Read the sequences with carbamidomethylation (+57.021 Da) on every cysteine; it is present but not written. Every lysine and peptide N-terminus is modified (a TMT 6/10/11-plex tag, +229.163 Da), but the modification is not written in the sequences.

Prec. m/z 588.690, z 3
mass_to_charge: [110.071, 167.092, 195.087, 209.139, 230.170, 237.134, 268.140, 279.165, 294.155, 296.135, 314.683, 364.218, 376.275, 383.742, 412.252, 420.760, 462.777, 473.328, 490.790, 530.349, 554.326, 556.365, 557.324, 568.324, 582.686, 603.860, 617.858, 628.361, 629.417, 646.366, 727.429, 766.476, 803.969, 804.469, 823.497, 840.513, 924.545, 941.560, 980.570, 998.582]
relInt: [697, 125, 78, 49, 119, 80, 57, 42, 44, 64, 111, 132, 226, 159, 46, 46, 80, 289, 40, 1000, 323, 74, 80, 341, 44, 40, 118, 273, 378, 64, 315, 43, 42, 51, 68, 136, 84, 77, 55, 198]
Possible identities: {"AGAQAVITGHVGPK": 0.99}
Modifications: only the fixed ones; Molecular formula: C73[13C]8H136N20[15N]2O21; Calculated monoisotopic mass: 1763.0459 Da; Intensity explained: 85%; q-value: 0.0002; Source protein: Dinitrogenase iron-molybdenum cofactor biosynthesis protein (DQK91_17270, A0A6P1ZC03); Precursor neutral mass: 1763.048 Da
Peak identities: 376.275 y1, 473.328 y2, 530.349 y3, 629.417 y4, 766.476 y5, 383.742 y5^2, 823.497 y6, 412.252 y6^2, 924.545 y7, 462.777 y7^2, 557.324 b4, 628.361 b5, 727.429 b6, 840.513 b7, 941.560 b8, 998.582 b9, 568.324 b10^2, 617.858 b11^2, 646.366 b12^2, 980.570 b9-H2O, 582.686 precursor-H2O^3, 167.092 GH-CO internal, 195.087 GH internal, 209.139 HV-CO internal, 237.134 HV internal, 294.155 GHV internal, 296.135 TGH internal, 110.071 H immonium, 230.170 cleaved tag

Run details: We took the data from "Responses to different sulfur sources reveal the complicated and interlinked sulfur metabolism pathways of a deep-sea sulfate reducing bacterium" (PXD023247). The biological source of the sample is Oceanidesulfovibrio marinus. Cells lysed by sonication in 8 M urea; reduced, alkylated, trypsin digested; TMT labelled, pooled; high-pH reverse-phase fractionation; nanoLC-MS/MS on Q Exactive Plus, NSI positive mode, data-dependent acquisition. Recorded for this sample: run type: fraction series; strain: CS1; material: cells. Protease used: trypsin. These are HCD spectra acquired on Q Exactive Plus.